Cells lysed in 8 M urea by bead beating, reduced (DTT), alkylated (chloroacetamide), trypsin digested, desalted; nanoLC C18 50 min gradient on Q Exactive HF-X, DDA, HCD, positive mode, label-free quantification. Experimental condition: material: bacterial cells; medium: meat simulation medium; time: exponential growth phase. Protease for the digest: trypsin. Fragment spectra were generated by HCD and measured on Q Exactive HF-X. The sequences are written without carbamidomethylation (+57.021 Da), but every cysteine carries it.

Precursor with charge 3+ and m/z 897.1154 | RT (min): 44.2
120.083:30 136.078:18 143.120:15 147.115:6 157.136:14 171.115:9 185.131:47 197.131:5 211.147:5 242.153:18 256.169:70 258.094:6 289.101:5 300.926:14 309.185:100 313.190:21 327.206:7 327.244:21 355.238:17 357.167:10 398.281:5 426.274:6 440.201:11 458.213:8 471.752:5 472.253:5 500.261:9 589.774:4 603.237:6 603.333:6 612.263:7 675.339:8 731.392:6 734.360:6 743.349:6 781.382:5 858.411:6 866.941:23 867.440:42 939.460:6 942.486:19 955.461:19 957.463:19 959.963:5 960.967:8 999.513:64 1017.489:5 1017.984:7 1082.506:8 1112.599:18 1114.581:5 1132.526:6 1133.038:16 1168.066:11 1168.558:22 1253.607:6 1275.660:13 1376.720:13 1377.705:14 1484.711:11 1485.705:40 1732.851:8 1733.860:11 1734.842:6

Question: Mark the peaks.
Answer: y1 (147.115), y5 (603.333), y7 (731.392), y9 (942.486), y9^2 (471.752), y10 (999.513), y10^2 (500.261), y11 (1112.599), y12 (1275.660), y13 (1376.720), y16 (1732.851), y16^2 (866.941), y18^2 (959.963), y19^2 (1017.489), y21^2 (1132.526), y22^2 (1168.066), b2 (185.131), b3 (256.169), b4 (355.238), b5 (426.274), b10 (957.463), y16-NH3^2 (858.411), b10-H2O (939.460), a2 (157.136), a4 (327.244), a5 (398.281), internal-AV-CO (143.120), internal-AV (171.115), internal-AAV (242.153), internal-PC (258.094), internal-AAVA (313.190), internal-PCV (357.167), internal-PCVT (458.213), internal-PCVTYI (734.360), Y immonium (136.078), y9^2 M+1 (472.253), y16^2 M+1 (867.440), y19^2 M+1 (1017.984), y22^2 M+1 (1168.558), y16 M+1 (1733.860)

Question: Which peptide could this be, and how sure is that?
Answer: IAAVATEDGEPCVTYIGPNGAGHYVK [99%]

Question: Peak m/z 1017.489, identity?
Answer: It is y19^2 at m/z 1017.489: the last 19 residues (DGEPCVTYIGPNGAGHYVK), charge 2+.

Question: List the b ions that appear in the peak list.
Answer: b2, b3, b4, b5 and b10.